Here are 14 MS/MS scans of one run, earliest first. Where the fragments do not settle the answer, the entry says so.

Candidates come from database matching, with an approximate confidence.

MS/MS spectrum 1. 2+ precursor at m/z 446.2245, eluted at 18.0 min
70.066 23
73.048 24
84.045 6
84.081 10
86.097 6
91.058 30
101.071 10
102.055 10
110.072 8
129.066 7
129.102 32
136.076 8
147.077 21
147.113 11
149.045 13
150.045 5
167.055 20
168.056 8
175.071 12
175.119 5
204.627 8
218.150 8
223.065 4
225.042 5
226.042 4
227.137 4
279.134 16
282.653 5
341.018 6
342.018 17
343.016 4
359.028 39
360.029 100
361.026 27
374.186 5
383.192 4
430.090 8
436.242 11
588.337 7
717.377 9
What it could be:
- SSEEQIAK | 90%
Modified residues: none; Error: -0.1 ppm
Identified fragments: 147.113 = y1; 218.150 = y2; 588.337 = y5; 717.377 = y6; 175.071 = b2; 129.102 = y1-H2O; 147.077 = a2; 84.045 = Imm-E-H2O; 84.081 = Imm-K-NH3; 86.097 = Imm-L/I; 101.071 = Imm-Q; 102.055 = Imm-E

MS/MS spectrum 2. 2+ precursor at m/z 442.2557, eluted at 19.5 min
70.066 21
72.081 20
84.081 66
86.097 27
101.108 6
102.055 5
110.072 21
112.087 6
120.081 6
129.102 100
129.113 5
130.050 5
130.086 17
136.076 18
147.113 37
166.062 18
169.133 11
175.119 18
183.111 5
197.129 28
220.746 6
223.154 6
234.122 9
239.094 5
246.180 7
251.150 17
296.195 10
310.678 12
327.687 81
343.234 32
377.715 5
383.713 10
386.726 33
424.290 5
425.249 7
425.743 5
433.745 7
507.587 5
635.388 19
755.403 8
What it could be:
- KAFDKFK | 70%
Identified fragments: 147.113 = y1; 755.403 = y6; 129.102 = y1-H2O; 130.086 = y1-NH3; 183.111 = b2-NH3; 101.108 = a1; 433.745 = parent-NH3 2+; 84.081 = Imm-K-NH3; 120.081 = Imm-F

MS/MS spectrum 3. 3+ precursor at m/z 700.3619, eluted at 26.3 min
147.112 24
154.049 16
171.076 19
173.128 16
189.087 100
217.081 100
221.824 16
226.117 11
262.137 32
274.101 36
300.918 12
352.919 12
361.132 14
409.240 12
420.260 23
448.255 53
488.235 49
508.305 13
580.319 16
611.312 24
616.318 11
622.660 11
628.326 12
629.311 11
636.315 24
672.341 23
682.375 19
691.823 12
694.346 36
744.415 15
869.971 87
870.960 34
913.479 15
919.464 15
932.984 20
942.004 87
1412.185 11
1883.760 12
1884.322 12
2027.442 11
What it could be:
- SEGSPSQRLENAVKKPEDK | 90%
Modified residues: none; Error: -0.8 ppm
Identified fragments: 147.112 = y1; 262.137 = y2; 488.235 = y4; 616.318 = y5; 744.415 = y6; 869.971 = y15 2+; 913.479 = y16 2+; 942.004 = y17 2+; 217.081 = b2; 274.101 = b3; 361.132 = b4; 919.464 = b17 2+; 932.984 = y17-H2O 2+; 189.087 = a2; 694.346 = parent-H2O 3+

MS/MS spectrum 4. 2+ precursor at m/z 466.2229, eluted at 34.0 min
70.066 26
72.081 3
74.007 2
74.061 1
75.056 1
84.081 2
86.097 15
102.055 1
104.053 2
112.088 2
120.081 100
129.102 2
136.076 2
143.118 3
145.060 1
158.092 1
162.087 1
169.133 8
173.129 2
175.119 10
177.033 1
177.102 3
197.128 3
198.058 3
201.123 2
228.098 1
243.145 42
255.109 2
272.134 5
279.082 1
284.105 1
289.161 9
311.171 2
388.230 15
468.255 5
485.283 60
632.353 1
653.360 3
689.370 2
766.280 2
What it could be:
- M(+15.99)MYLTTR | 75%
- MM(+15.99)YLTTR | 10%
Identified fragments, taking the likeliest candidate: 175.119 = y1; 653.360 = y5; 279.082 = b2; 158.092 = y1-NH3; 74.061 = Imm-T; 86.097 = Imm-L/I; 104.053 = Imm-M; 112.088 = Imm-R-NH3; 136.076 = Imm-Y

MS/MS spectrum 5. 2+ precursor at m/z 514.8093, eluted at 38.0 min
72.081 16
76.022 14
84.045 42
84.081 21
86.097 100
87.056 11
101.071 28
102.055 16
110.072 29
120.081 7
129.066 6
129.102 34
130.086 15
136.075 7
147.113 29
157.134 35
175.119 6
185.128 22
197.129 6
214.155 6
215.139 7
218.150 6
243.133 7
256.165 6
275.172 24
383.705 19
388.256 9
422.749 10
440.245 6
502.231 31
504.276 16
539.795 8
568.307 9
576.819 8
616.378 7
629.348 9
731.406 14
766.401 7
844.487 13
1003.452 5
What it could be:
- ALLDAERLK | 99%
Modified residues: none; Error: +1.4 ppm
Identified fragments: 147.113 = y1; 616.378 = y5; 731.406 = y6; 844.487 = y7; 422.749 = y7 2+; 185.128 = b2; 129.102 = y1-H2O; 130.086 = y1-NH3; 157.134 = a2; 84.045 = Imm-E-H2O; 84.081 = Imm-K-NH3; 86.097 = Imm-L/I; 102.055 = Imm-E

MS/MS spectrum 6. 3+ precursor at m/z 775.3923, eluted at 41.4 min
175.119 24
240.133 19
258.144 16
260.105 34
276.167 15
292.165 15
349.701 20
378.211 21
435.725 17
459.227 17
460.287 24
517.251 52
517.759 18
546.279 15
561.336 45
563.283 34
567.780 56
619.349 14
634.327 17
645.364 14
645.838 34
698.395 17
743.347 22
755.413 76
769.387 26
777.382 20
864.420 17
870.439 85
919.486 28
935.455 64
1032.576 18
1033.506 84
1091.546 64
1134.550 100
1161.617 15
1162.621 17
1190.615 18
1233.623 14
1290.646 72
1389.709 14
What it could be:
- SRTESITATSPASMVGGKPGSFR | 60%
Identified fragments: 175.119 = y1; 563.283 = y5; 1290.646 = y13; 645.838 = y13 2+; 517.759 = b10 2+; 769.387 = parent-H2O 3+

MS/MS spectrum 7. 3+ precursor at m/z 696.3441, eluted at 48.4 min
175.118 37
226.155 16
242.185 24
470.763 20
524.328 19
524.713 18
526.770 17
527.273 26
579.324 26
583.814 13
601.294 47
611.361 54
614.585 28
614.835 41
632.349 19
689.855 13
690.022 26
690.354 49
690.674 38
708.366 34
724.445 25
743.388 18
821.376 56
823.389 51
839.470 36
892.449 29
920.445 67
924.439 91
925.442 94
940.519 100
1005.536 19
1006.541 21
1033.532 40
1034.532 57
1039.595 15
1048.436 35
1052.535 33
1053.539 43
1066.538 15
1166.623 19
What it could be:
- KPTDGASSSNCVTDISHLVR | 90%
Modified residues: none; Error: -0.4 ppm
Identified fragments: 175.118 = y1; 524.328 = y4; 611.361 = y5; 724.445 = y6; 839.470 = y7; 940.519 = y8; 470.763 = y8 2+; 1039.595 = y9; 226.155 = b2; 1048.436 = b11
Probable second peptide in the scan: RLSEDYGVLKTDEGIAYR [z=3] - 579.324 = y5; 601.294 = b5; 708.366 = y6; 821.376 = b7; 823.389 = y7; 920.445 = b8; 924.439 = y8; 1033.532 = b9; 1052.535 = y9

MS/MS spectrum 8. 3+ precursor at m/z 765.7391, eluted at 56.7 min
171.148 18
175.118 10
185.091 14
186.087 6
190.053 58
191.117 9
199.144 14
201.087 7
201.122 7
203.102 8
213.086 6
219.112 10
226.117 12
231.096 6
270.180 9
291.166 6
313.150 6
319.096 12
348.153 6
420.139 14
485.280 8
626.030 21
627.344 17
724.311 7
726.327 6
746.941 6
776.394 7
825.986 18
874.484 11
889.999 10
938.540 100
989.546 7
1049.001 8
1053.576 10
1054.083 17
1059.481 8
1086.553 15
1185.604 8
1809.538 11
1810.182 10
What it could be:
- (+42.01)-M(+15.99)ETPGASASSLLLPAASRPPRK | 90%
Modified residues: acetylation on the N-terminus and oxidation on M1; Error: -4.3 ppm
Identified fragments: 746.941 = y14 2+; 825.986 = y16 2+; 889.999 = y18 2+; 938.540 = y19 2+; 626.030 = y19 3+; 1053.576 = y21 2+; 190.053 = b1; 319.096 = b2; 420.139 = b3; 201.122 = internal SL; 203.102 = internal ET-CO; 213.086 = internal ET-H2O; 226.117 = internal PGA; 231.096 = internal ET; 313.150 = internal PGAS; 1054.083 = y21 2+ iso1

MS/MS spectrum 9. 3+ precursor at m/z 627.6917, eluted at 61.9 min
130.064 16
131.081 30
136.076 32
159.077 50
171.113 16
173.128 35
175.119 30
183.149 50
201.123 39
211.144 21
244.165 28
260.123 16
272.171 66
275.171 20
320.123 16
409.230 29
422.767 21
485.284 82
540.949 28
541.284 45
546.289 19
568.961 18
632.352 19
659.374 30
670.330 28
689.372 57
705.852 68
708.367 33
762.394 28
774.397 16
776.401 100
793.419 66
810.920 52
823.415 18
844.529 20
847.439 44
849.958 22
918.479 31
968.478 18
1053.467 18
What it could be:
- LKDANKFGYPFVIIAGK | 60%
Identified fragments: 275.171 = y3; 844.529 = y8; 422.767 = y8 2+; 409.230 = b7 2+; 136.076 = Imm-Y

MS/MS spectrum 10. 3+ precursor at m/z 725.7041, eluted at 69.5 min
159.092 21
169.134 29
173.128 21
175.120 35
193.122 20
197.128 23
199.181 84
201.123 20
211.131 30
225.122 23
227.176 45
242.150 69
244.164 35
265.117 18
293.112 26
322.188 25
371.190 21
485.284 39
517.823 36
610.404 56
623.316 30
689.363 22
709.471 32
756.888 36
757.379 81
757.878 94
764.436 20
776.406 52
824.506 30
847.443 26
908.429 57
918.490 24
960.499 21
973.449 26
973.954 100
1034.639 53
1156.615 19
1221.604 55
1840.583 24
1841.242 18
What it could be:
- IQEYEFTDDPIDVPRIPK | 90%
Modified residues: none; Error: +0.4 ppm
Identified fragments: 244.164 = y2; 610.404 = y5; 709.471 = y6; 824.506 = y7; 1034.639 = y9; 517.823 = y9 2+; 242.150 = b2; 371.190 = b3; 225.122 = b2-NH3

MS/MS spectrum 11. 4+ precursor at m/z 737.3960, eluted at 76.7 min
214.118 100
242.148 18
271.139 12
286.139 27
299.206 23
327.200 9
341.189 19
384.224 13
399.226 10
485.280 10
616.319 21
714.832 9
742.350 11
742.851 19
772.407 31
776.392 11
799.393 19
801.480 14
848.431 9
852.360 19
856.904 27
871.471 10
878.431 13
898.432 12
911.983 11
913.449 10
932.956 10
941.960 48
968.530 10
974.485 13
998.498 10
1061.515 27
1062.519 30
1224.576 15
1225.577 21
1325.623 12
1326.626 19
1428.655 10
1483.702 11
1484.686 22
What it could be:
- ELELELDRLRAENLQLLTENELHR | 60%
Identified fragments: 898.432 = y7; 998.498 = b8; 911.983 = b15 2+; 968.530 = b16 2+

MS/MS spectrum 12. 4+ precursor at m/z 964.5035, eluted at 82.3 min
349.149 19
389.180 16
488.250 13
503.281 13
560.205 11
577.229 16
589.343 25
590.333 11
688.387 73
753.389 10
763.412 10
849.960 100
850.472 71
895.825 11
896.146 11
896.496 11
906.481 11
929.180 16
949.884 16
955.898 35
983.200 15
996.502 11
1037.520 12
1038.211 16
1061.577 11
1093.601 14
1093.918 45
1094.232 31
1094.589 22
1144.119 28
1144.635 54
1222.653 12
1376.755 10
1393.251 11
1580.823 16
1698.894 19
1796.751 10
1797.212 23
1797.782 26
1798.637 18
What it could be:
- NSFNNPAYYVLEGVPHQLLPPEPPSPARAPVPSATK | 60%
Identified fragments: 503.281 = y5; 688.387 = y14 2+; 1698.894 = y17; 849.960 = y17 2+; 1144.119 = y22 2+; 895.825 = y26 3+; 983.200 = y28 3+; 1093.601 = y31 3+; 349.149 = b3; 577.229 = b5; 560.205 = b5-NH3; 589.343 = internal PHQLL

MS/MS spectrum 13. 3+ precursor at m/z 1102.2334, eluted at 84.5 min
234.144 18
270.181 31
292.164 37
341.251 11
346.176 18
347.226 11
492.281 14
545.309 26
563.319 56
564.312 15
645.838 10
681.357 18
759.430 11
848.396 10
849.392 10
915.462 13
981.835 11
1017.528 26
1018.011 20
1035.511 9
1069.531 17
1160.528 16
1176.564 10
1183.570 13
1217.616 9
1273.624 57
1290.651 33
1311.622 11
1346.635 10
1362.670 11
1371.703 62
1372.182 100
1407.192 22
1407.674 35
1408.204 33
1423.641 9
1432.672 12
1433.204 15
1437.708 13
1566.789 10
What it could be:
- VTYKAPVPTGEVYFADSFDRGTLSGWILSK | 60%
Identified fragments: 234.144 = y2; 347.226 = y3; 1273.624 = y23 2+; 1371.703 = y25 2+; 1407.192 = y26 2+; 492.281 = b4; 563.319 = b5; 759.430 = b7; 1362.670 = y25-H2O 2+; 346.176 = b3-H2O; 545.309 = b5-H2O; 1035.511 = b19-H2O 2+

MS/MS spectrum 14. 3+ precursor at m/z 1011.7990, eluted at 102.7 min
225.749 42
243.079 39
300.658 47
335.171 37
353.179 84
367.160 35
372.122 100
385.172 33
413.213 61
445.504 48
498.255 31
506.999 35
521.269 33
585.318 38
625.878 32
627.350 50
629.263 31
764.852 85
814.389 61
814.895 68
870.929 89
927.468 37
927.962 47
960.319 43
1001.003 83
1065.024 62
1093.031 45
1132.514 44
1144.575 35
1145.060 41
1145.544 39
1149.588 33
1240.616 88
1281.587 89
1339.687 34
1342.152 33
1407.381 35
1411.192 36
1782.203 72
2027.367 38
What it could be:
- (-17.03)-QMEVCEVCGAFLIVGDAQSRVDDHLMGK | 90%
Modified residues: cyclisation to pyroglutamate on the N-terminus; Error: -3.7 ppm
Identified fragments: 335.171 = y3; 585.318 = y5; 764.852 = y14 2+; 814.389 = y15 2+; 870.929 = y16 2+; 927.468 = y17 2+; 1001.003 = y18 2+; 1065.024 = y20 2+; 243.079 = b2; 372.122 = b3; 814.895 = y15 2+ iso1; 927.962 = y17 2+ iso1

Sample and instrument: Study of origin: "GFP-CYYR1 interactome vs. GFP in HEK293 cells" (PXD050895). Species: Homo sapiens. Recorded for this sample: strain: HEK293; material: cell lysate; extract: GFP-Trap affinity pull-down. Proteins were subjected to digestion with trypsin. The instrument was Q Exactive HF-X, and the fragmentation method was HCD.